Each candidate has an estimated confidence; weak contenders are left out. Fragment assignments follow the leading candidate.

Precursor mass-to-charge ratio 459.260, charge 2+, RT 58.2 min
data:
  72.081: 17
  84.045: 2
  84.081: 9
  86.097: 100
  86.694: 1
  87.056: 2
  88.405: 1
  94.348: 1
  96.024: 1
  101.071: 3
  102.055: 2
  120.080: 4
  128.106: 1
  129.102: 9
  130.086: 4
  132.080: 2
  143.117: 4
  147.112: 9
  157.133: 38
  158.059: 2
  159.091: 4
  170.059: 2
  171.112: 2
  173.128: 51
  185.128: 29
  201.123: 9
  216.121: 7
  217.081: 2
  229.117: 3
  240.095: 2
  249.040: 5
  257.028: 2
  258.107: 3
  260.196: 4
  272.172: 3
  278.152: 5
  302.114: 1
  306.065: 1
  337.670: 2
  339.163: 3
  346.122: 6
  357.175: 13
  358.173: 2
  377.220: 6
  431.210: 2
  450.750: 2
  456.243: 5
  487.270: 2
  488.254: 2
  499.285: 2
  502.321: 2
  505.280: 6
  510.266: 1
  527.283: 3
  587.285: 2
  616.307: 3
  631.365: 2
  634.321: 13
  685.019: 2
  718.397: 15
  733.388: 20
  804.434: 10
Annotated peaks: y1 +K at 147.112, y2 +M at 278.152, y3 +V at 377.220, y4 +Q at 505.280, y5 +E at 634.321, y6 +V at 733.388, b2 +LA at 185.128, y1-H2O at 129.102, y1-NH3 at 130.086, y4-H2O at 487.270, y4-NH3 at 488.254, y5-H2O at 616.307, a2 at 157.133, precursor-NH3^2 at 450.750, internal AV-CO at 143.117, internal AV at 171.112, internal VE-CO at 201.123, internal VE at 229.117, internal EQ-H2O at 240.095, internal EQ at 258.107, internal VEQ-H2O at 339.163, internal VEQ at 357.175, internal VEQV at 456.243, Imm-V at 72.081, Imm-E-H2O at 84.045, Imm-K-NH3 at 84.081, Imm-L/I at 86.097, Imm-Q at 101.071, Imm-E at 102.055
Candidate peptides: {"LAVEQVMK": "confident, 99%"}
Formula: C40H72N10O12S | Calculated mass: 916.5052 Da | Explained intensity: 69% | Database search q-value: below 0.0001 | Species: Bacillus atrophaeus | Neutral mass: 916.505 Da | Order not shown by the fragments: L1-A2

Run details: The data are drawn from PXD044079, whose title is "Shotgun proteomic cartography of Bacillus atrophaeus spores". Sample: Bacillus atrophaeus ATCC 9372. The sample: strain: ATCC 9372; material: spores; extract: SDS-PAGE single band, trypsin digest. Enzyme: trypsin. Spectrometer: Q Exactive HF.